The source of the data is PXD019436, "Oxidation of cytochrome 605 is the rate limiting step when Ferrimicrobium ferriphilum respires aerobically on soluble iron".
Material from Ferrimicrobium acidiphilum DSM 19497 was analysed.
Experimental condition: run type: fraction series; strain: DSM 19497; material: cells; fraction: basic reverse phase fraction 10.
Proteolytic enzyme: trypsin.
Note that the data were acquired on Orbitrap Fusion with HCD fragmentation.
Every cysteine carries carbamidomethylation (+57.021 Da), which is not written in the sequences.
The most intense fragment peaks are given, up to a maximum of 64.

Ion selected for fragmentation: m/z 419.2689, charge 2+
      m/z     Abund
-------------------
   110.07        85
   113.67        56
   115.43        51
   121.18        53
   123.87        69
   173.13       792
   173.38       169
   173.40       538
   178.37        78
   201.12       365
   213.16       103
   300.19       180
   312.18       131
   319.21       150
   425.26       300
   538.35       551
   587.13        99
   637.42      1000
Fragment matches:
* 312.18 = y2 +HR
* 425.26 = y3 +I
* 538.35 = y4 +L
* 637.42 = y5 +V
* 319.21 = y5²⁺
* 201.12 = b2 +SI
* 300.19 = b3 +V
* 173.13 = a2
* 213.16 = int(IV)
* 110.07 = H immonium
Interpretation: SIVLIHR, probability 99%
Modified residues: none | Theoretical neutral mass: 836.5232 Da | Matched intensity: 77% | Bond coverage: 4 of 6 | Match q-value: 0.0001 | Taxon: Ferrimicrobium acidiphilum